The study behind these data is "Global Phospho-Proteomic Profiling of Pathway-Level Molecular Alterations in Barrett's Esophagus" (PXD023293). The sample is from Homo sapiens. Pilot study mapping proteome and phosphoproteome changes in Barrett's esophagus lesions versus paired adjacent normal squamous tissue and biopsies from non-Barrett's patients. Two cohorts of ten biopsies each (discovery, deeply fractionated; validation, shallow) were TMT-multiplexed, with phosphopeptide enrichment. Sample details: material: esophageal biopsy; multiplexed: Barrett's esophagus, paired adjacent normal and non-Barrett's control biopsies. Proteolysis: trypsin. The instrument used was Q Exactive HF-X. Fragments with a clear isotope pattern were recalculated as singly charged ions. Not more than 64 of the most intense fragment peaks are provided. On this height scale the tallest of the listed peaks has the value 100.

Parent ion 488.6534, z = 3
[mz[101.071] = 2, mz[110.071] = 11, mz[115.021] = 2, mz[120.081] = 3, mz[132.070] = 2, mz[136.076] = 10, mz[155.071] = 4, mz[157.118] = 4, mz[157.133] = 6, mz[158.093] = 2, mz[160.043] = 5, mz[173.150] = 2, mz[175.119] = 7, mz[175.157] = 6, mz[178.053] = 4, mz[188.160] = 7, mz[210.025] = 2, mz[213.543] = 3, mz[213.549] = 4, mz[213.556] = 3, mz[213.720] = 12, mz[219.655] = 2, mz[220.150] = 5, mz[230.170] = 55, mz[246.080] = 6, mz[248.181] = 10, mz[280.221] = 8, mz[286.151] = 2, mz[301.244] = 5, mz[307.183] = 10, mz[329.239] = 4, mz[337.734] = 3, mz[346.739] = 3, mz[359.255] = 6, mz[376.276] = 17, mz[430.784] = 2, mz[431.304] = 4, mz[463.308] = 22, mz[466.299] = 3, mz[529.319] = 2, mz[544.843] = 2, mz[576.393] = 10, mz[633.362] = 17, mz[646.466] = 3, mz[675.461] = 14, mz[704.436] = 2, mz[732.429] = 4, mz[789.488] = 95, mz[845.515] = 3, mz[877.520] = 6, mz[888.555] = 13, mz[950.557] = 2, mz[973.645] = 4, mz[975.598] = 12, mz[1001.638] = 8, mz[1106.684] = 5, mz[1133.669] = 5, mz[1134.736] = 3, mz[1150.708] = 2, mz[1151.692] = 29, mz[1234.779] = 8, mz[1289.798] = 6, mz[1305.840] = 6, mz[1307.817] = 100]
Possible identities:
- (+229.16)-K(+229.16)SDVISK(+229.16) [0.98]
Modified residues: a TMT 6/10/11-plex tag on the N-terminus, a TMT 6/10/11-plex tag on K1 and a TMT 6/10/11-plex tag on K7 | Molecular formula: C57[13C]12H121N12[15N]3O18 | Precursor error: +3.8 ppm | Cleavages seen: 6 of 6 | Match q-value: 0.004 | Species: Homo sapiens | Neutral mass: 1462.938 Da
Annotated peaks: 789.488 [b3], 230.170 [intact tag], 463.308 [y2], 376.276 [y1], 675.461 [y4], 888.555 [b4], 576.393 [y3], 1001.638 [b5], 877.520 [y6], 973.645 [a5], 646.466 [a2], 337.734 [b2++], 544.843 [b6++]